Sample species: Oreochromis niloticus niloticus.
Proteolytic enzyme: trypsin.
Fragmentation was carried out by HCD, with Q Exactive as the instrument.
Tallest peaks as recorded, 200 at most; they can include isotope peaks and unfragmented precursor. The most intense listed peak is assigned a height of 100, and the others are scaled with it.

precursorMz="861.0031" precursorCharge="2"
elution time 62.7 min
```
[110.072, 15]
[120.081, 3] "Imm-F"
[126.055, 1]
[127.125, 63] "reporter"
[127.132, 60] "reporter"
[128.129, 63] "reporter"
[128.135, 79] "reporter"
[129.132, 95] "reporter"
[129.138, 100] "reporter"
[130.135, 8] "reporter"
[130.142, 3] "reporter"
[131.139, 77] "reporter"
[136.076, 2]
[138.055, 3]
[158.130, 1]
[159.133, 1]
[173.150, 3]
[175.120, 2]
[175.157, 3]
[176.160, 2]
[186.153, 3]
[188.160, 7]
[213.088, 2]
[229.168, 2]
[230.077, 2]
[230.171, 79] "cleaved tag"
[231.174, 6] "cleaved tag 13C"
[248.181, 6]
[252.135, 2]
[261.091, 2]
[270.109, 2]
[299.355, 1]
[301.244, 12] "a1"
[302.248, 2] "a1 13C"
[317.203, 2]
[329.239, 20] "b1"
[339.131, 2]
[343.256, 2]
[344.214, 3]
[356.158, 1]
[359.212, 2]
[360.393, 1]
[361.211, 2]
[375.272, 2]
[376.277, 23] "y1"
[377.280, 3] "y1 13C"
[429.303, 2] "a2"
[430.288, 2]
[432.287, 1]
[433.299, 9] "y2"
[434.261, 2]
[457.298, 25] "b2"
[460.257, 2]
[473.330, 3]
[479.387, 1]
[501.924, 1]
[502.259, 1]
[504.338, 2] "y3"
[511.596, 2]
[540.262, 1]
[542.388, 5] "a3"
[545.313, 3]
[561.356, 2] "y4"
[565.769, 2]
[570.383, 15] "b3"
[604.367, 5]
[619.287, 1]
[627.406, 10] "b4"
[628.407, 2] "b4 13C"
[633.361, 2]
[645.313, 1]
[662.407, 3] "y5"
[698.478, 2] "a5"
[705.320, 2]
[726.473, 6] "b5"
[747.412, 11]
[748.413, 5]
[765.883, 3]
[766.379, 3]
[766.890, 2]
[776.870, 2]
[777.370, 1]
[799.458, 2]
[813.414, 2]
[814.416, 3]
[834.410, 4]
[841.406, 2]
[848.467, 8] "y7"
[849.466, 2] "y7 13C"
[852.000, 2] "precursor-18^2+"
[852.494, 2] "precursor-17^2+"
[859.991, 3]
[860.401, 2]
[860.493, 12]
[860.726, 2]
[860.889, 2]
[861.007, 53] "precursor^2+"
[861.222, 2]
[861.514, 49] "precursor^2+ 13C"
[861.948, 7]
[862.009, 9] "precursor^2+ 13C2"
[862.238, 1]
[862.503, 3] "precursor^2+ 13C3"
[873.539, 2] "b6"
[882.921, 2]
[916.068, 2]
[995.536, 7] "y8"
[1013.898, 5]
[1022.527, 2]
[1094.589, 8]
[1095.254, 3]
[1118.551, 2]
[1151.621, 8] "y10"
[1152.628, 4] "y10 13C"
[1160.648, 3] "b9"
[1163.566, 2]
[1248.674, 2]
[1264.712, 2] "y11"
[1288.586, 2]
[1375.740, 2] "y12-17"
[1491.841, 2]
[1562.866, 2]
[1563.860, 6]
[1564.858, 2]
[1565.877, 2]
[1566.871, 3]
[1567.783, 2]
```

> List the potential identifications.
(tmt)-VQIGVFGETGAGK(tmt)
Confidence: 0.99

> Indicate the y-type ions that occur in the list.
y1, y2, y3, y4, y5, y7, y8, y10 and y11.

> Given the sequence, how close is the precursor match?
Since the calculated m/z is 861.0035, the error works out to -0.5 ppm.

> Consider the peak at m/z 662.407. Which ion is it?
The ion y5 accounts for m/z 662.407: the last 5 residues (TGAGK), charge 1+.

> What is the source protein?
Nuclear GTPase SLIP-GC (LOC102081276, A0A669DIP7), residues 95 to 107.